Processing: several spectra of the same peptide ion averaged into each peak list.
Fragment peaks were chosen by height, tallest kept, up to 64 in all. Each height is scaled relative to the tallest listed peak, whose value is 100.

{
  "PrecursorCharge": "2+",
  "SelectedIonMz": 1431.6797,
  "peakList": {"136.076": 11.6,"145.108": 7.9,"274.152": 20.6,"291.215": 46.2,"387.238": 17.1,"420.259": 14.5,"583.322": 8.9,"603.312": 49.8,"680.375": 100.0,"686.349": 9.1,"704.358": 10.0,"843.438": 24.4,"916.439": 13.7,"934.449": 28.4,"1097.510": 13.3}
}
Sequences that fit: {"[iTRAQ4plex]-EITDTTEYLSFDDLTMYPYEK[iTRAQ4plex]": 0.99}
Modified residues: an iTRAQ 4-plex tag on the N-terminus and an iTRAQ 4-plex tag on K21; Formula: C124[13C]6H192N24[15N]2O44S; Calculated monoisotopic mass: 2861.3448 Da; Backbone bonds with an ion: 11 of 20; Species: Plasmodium falciparum; Order not fixed by the main ion series: T3-D4, T6-E7, L9-M16
Peak labels: y1 +K[iTRAQ4plex] 291.215; y2 +E 420.259; y3 +Y 583.322; y4 +P 680.375; y5 +Y 843.438; b1 +[iTRAQ4plex]-E 274.152; b2 +I 387.238; b4 +TD 603.312; b5 +T 704.358; b7 +TE 934.449; b8 +Y 1097.510; b5-H2O 686.349; b7-H2O 916.439; Imm-Y 136.076; tag ion 145.108

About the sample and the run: Source organism: Plasmodium falciparum. The spectra were recorded with HCD fragmentation.